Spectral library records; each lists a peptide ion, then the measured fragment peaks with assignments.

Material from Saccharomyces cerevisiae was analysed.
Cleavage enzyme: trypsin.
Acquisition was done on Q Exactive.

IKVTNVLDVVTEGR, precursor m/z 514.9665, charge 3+
    110.0713/32
    117.1016/9
    120.0808/81
    129.0652/7
    129.1018/72
    130.0856/27
    136.0753/55
    141.1019/7
    147.1124/41
    157.1329/79
    158.0911/13 y1-NH3
    159.0916/12
    173.1274/10
    175.1182/48 y1
    183.1125/13
    183.1483/7
    185.1279/39
    185.1645/7
    187.1071/11
    197.1289/8
    199.1794/13
    200.1391/12
    201.1227/57
    211.1075/9
    213.1593/7
    217.0804/8
    219.1485/13
    228.1330/55
    229.1169/26
    232.1401/41 y2
    246.1802/24
    248.1604/23
    249.1606/10
    271.1762/14
    361.1815/22 y3
    462.2296/100 y4
    474.2881/8
    498.3018/22
    513.2287/9
    557.7385/8
    561.2972/92 y5
    638.3888/10 b6-NH3
    655.4110/41 b6
    660.3701/34 y6
    758.3983/35
    775.3939/80 y7
    801.3563/26
    803.4268/9
    883.5271/42 b8
    887.4426/22
    982.5891/13 b9
    1034.5001/14
Posterior probability: 0.98

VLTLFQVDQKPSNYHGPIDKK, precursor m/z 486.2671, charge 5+
    175.1196/10
    183.1116/26
    185.1640/71 a2
    187.1434/91
    191.1170/22
    197.1275/21
    199.1797/92
    201.1228/17
    209.1282/18
    213.1589/56 b2
    215.1375/31
    219.1119/13
    226.1177/9
    227.1742/26
    229.1170/19
    233.1635/15
    239.1491/31
    240.1324/41
    244.0914/34
    244.1283/14
    254.1491/38
    257.1963/14 y2-H2O
    275.2064/100 y2
    276.1323/34
    296.1954/87 b3-H2O
    310.2107/16
    311.1693/27
    314.2065/71 b3
    337.1492/20
    343.1606/15 internal QVD
    369.1749/18
    381.2851/15
    383.1920/21 internal GPID
    390.2324/14 y3
    409.2788/58 b4-H2O
    427.2913/20 b4
    458.1953/22
    498.9316/17
    541.2733/18
    571.2776/49 y10-NH3++
    574.3552/9 b5
    575.9667/9 y15+++
    599.2571/17 internal PSNYH
    600.3713/22 y5
    613.3156/16
    614.8093/19
    619.3134/21 y11-H2O++
    628.3201/57 y11++
    630.3785/20
    657.3932/62 y6
    675.3260/17
    676.3309/18
    692.3675/16 y12++
    699.3427/37
    700.3376/32
    743.4653/31
    794.4425/19 y7
    858.4872/42
    981.4404/55
    1009.5044/9
    1010.5060/33
    1081.5415/16
    1109.5292/28
    1255.6573/26 y11
Posterior probability: 0.99

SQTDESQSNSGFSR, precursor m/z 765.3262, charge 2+
    146.1752/7
    175.1187/7 y1
    181.0601/26
    199.0701/28 b2-NH3
    216.0974/100 b2
    217.0807/13 internal TD
    262.1506/24 y2
    299.1336/8 b3-H2O
    317.1458/14 b3
    346.1228/7 internal TDE
    432.1703/9 b4
    466.2404/23 y4
    543.1993/8 b5-H2O
    553.2687/31 y5
    561.2100/12 b5
    586.3703/10
    667.3182/13 y6
    754.3481/73 y7
    760.4106/8
    882.3986/34 y8
    969.4380/86 y9
    970.4278/34
    1045.3998/8
    1080.4657/8 y10-H2O
    1098.4838/40 y10
    1213.5200/41 y11
    1214.4960/23
    1297.4967/10
    1314.5497/92 y12
Posterior probability: 0.99

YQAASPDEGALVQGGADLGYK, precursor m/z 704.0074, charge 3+
    147.1121/8 y1
    158.9632/33
    181.0961/12
    185.1641/51 internal LV-CO
    213.1589/36 internal LV
    215.1375/30
    219.1478/9
    243.1324/14
    292.1282/33 b2
    312.1535/43
    363.1652/10 b3
    367.1948/11 y3
    412.1455/9
    434.1979/9 b4
    459.2217/41
    480.2797/39 y4
    723.3371/18
    780.3857/100 y8
    853.4921/15
    890.4384/10 y9-H2O
    891.4116/66 y9-NH3
    908.4451/34 y9
    909.4360/12
    919.3752/14 b9
    968.5522/18
    990.4100/53 b10
    1007.5078/16 y10
    1161.5248/10
    1195.5406/56
Posterior probability: 0.99

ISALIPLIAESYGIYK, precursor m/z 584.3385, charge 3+
    129.1014/16 y1-H2O
    130.0859/8 y1-NH3
    136.0748/41 immonium Y
    143.1171/9
    147.1121/15 y1
    157.1322/13 internal AL-CO
    173.0917/15 internal AE-CO
    173.1268/12 a2
    175.1183/11
    183.1120/16 b2-H2O
    183.1480/43 internal IP-CO
    185.1274/10 internal AL
    201.0862/9 internal AE
    201.1221/10 b2
    211.1429/52 internal IP
    215.1255/12
    254.1482/32 b3-H2O
    272.1586/63 b3
    310.1744/50 y2
    324.2264/17 internal LIP
    357.2475/9 a4
    362.1363/10
    367.2315/18 b4-H2O
    385.2422/81 b4
    453.3076/13
    464.2841/14
    480.2798/32 y4
    482.2951/42
    498.3290/54 b5
    567.3805/12 a6
    595.3768/63 b6
    643.3425/39 y5
    708.4569/15 b7
    730.3709/69 y6
    731.3831/18
    841.4075/13 y7-H2O
    859.4184/44 y7
    930.4507/100 y8
    1043.5360/35 y9
    1253.6630/13 y11
Posterior probability: 0.99

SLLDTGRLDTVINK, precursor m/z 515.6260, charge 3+
    110.0714/8
    120.0807/7
    128.1066/4
    129.1021/27 y1-H2O
    130.0861/7 y1-NH3
    136.0754/12
    143.1172/2
    147.1125/12 y1
    157.1333/3
    159.0914/2
    173.1281/100 a2
    175.1186/5
    183.1127/2 b2-H2O
    186.1232/4
    187.1434/8
    199.1800/3
    201.1229/25 b2
    209.0906/2
    215.1384/2
    226.1182/10
    229.1178/3 internal LD
    243.1463/2 y2-H2O
    244.1285/8 y2-NH3
    251.1023/8
    261.1552/22 y2
    278.1129/3
    283.1390/2
    319.2104/3
    374.2395/7 y3
    387.2695/2
    467.3110/3
    484.3333/3
    500.3550/5
    522.3068/3
    543.2876/3
    558.8218/14 y10++
    574.3561/3 y5
    607.3297/2 y11-H2O++
    616.3337/15 y11++
    621.3735/3
    637.4136/3
    658.3081/2
    664.3679/3 y12-NH3++
    672.8760/25 y12++
    743.4032/4 b7
    750.4039/4
    751.4173/2
    759.3644/2
    771.3952/5
    854.4364/2
    856.4854/4 b8
    858.4292/6
    872.4445/5
    943.5177/7 a9
    953.5071/2 b9-H2O
    970.5289/2
    971.5137/22 b9
    1056.6039/6
    1084.5972/14
    1085.5869/8
    1086.5605/4
    1198.6389/5
    1199.6353/6
    1200.6239/2
Posterior probability: 0.99